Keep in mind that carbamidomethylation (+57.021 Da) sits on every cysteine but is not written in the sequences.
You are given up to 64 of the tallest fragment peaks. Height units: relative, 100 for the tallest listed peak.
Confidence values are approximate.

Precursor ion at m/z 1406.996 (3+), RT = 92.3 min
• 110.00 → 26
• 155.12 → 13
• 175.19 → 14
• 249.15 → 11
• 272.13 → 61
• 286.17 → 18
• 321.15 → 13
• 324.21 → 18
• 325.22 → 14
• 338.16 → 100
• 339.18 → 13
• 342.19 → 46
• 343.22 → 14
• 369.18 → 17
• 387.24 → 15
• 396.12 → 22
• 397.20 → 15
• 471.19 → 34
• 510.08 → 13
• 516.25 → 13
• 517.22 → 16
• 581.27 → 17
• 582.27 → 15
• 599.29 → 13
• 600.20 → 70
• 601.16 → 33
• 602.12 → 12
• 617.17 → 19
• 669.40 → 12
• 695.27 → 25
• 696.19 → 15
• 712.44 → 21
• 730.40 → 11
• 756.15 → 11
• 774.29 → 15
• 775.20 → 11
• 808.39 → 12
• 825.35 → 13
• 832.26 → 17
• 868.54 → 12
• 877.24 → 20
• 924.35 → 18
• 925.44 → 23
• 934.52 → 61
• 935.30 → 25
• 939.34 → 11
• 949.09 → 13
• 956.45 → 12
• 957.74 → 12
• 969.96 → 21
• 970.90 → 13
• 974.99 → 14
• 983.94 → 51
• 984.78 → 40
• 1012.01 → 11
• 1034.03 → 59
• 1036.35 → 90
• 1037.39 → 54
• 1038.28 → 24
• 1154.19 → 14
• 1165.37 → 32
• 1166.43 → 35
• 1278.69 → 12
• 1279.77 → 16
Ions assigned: y1 at 175.19; y2 at 338.16; y4 at 510.08; y5 at 581.27; y6 at 695.27; y7 at 808.39; y8 at 939.34; y9 at 1036.35; y10 at 1165.37; y11 at 1278.69; b3 at 342.19; b4 at 471.19; b5 at 600.20; b7 at 825.35; b8 at 924.35; b11^2 at 669.40; b17^2 at 934.52; b18^2 at 983.94; b21^2 at 1154.19; y2-17 at 321.15; H immonium at 110.00; b5 13C at 601.16
Top candidate: GFHEEPQVLHYDADDGGVVLQPGMTFTIEPMLNAGDYR
Match confidence: 99%
PTMs: none
Formula: C187H276N48O60S2
Calculated monoisotopic mass: 4217.9463 Da
Neutral mass: 4217.966 Da

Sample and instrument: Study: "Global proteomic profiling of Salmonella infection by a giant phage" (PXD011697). Sample source (organism): Salmonella phage SPN3US. The sample: material: cells; medium: M9CA medium with glucose. The protein sample was treated with trypsin for digestion. Which instrument? Orbitrap Fusion Lumos. Expect fragment mass errors of up to 0.5 m/z.